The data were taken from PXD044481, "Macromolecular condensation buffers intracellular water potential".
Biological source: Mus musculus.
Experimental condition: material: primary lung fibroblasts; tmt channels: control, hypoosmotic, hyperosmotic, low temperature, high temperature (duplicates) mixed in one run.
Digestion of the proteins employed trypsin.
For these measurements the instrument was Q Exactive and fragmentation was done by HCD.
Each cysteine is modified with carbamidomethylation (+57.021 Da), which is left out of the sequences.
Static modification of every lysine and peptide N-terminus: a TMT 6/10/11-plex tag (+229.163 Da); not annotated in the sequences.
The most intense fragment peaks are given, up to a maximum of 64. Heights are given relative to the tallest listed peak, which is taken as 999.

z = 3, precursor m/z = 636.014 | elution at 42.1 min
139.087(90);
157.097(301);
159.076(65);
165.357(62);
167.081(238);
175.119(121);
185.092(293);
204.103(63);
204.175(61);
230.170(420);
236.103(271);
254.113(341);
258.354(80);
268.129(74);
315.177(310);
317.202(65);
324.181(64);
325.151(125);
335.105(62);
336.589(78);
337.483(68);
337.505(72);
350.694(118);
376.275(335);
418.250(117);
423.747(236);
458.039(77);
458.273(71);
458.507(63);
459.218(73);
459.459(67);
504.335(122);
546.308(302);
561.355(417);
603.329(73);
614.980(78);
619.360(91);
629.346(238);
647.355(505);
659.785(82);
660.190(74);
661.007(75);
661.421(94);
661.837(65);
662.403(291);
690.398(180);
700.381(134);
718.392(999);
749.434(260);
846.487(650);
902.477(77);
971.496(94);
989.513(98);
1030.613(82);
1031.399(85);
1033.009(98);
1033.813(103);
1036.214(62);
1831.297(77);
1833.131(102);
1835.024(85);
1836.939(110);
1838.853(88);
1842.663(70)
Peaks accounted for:
- y1 +K, 376.275
- y2 +Q, 504.335
- y3 +G, 561.355
- y4 +T, 662.403
- y5 +S, 749.434
- y6 +P, 846.487
- y6²⁺, 423.747
- b1 +S, 317.202
- b2 +T, 418.250
- b3 +Q, 546.308
- b4 +T, 647.355
- b5 +A, 718.392
- b7 +PS, 902.477
- b8 +S, 989.513
- b4-H2O, 629.346
- b5-H2O, 700.381
- b8-H2O, 971.496
- a4, 619.360
- a5, 690.398
- internal PS-CO, 157.097
- internal SA, 159.076
- internal PS-H2O, 167.081
- internal PS, 185.092
- whole tag, 230.170
Possible identities: {"STQTAPSSAPSTGQK": "very strong"}
PTMs: only the fixed ones | Theoretical neutral mass: 1905.0209 Da | Bonds covered: 13 of 14 | Protein's organism: Mus musculus | Order taken from the database: P6-S7